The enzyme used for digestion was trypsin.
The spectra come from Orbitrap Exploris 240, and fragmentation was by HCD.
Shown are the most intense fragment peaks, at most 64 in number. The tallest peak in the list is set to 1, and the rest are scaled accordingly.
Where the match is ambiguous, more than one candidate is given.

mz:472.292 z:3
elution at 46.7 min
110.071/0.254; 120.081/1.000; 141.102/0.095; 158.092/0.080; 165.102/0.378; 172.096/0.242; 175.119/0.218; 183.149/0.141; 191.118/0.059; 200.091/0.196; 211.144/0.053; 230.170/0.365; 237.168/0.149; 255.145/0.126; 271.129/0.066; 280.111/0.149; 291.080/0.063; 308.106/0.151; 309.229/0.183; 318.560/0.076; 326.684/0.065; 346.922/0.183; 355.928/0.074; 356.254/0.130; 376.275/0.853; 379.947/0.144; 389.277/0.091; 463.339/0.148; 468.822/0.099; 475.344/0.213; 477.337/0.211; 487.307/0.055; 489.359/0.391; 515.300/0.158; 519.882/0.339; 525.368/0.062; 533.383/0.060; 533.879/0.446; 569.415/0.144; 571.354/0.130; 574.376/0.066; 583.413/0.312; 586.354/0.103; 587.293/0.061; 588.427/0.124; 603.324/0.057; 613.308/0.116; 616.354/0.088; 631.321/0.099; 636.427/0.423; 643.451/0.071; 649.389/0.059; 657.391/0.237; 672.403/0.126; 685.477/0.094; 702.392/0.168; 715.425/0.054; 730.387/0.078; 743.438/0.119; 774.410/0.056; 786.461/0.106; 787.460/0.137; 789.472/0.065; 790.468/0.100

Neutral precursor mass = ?
(m/z − 1.00728) × 3 = 1413.854 Da.

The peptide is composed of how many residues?
10 residues.

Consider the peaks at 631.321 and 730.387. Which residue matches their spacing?
The gap equals 99.066 and corresponds to valine (V), which has a residue mass of 99.068.

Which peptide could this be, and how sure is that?
  REFPTVPLVK[TMT6plex]	99%

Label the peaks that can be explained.
mz,ion
376.275,y1
475.344,y2
588.427,y3
685.477,y4
631.321,b5
730.387,b6
613.308,b5-H2O
603.324,a5
702.392,a6
120.081,Imm-F
230.170,tag ion

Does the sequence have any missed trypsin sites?
1 (after R1).

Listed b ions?
b5 and b6.

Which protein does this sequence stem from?
UTP--glucose-1-phosphate uridylyltransferase (Ugp2, Q91ZJ5), residues 422 to 431.